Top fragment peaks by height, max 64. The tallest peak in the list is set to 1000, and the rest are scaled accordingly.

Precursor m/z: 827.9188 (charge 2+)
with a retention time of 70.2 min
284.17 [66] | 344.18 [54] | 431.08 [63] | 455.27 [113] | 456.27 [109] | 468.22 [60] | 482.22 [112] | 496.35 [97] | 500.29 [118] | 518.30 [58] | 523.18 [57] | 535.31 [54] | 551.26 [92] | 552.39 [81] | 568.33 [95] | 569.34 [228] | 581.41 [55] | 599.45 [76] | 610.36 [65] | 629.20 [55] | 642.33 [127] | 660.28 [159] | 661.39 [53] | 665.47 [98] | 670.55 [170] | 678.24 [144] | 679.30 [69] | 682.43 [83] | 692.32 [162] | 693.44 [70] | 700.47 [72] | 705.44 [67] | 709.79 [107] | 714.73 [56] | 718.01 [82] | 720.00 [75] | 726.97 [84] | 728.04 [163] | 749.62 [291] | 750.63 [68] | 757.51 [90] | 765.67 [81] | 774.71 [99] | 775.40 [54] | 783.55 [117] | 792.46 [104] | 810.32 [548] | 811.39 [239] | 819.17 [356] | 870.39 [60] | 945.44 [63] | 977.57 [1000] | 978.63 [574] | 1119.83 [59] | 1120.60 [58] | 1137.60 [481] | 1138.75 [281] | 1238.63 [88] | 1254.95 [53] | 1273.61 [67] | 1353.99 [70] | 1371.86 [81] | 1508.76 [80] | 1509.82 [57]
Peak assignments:
y(2)	284.17
y(4)	496.35
y(6)	692.32
y(7)	749.62
y(9)	977.57
y(10)	1137.60
y(10)++	569.34
y(11)	1238.63
y(12)++	670.55
y(13)++	728.04
b(5)	518.30
b(6)	678.24
b(7)	775.40
b(14)	1508.76
b(5)-H2O	500.29
b(6)-H2O	660.28
b(9)-H2O	945.44
prec-H2O++	819.17
b(6)-H2O M+1	661.39
b(6) M+1	679.30
y(6) M+1	693.44
y(7) M+1	750.63
y(9) M+1	978.63
y(10) M+1	1138.75
b(14) M+1	1509.82
Top hit: SLDTTC[Carbamidomethyl]PMGPVLVHK
ID confidence: 0.99
Alternatives: none
Molecular formula: C71H119N19O22S2 | Calculated mass: 1653.8218 Da | Matched intensity: 57% | Bonds covered: 11 of 14 | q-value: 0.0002 | Taxon: Bacillus subtilis | Observed mass: 1653.823 Da | Residues the ladder does not order: S1-L2, P10-V11, L12-V13

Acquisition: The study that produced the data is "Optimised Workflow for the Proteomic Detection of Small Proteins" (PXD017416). Species of origin: Bacillus subtilis subsp. subtilis str. 168. The sample: strain: 168 trp+; material: cells; extract: trypsin digest; method: LTQ Orbitrap Elite, CID. The proteins were cleaved with trypsin. Fragment ions were generated by CID. Fragment tolerance: 0.5 m/z.